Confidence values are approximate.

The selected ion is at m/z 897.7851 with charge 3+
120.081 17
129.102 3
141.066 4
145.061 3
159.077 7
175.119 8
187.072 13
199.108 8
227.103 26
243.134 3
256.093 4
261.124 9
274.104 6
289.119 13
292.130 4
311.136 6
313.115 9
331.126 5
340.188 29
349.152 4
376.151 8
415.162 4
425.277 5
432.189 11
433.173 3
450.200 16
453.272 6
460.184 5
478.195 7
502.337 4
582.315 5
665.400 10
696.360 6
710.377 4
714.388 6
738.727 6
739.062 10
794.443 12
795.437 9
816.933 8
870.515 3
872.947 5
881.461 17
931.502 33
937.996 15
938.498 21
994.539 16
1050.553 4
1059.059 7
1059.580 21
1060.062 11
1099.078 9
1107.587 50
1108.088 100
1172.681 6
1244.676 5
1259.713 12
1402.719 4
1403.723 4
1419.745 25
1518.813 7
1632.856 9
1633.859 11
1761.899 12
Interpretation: GESGFPELIENVC[Carbamidomethyl]SLKHEYTLIR [confident, 99%]
Mass error: -1.5 ppm
Share of listed intensity explained: 82%
Bond coverage: 18 of 22
Residues the ladder does not order: G1-E2, L15-K16, T20-I22
Interpreted peaks: y18++ isotope at 1108.09 | y18++ at 1107.59 | y7 at 931.50 | internal-PEL at 340.19 | internal-PE at 227.10 | y11 at 1419.75 | y15++ isotope at 938.50 | y14++ at 881.46 | Imm-F at 120.08 | y16++ at 994.54 | a5 at 450.20 | y15++ at 938.00 | b2 at 187.07 | y6 at 794.44 | y14 at 1761.90 | y10 at 1259.71 | y13 isotope at 1633.86 | y5 at 665.40 | b4-H2O at 313.12 | y6 isotope at 795.44 | y18-NH3++ at 1099.08 | y13 at 1632.86 | y1 at 175.12 | internal-PE-CO at 199.11 | y13++ at 816.93 | y12 at 1518.81 | a2 at 159.08 | b5 at 478.20 | y17++ at 1059.06 | y9 at 1172.68 | internal-PELIEN at 696.36 | internal-PELI at 453.27 | b3 at 274.10 | internal-PELIE at 582.32 | y14-NH3++ at 872.95 | b5-H2O at 460.18 | b4 at 331.13 | internal-SGF at 292.13 | b3-H2O at 256.09 | y4 at 502.34 | y11-NH3 isotope at 1403.72 | y11++ at 710.38 | y17-NH3++ at 1050.55 | y11-NH3 at 1402.72 | internal-SG at 145.06 | internal-EL at 243.13

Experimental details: The biological source of the sample is Borreliella burgdorferi. Conditions of this sample: run type: fraction series; strain: B31-5A4; extract: total proteome, high pH reversed-phase fractionation; fraction: fraction 11.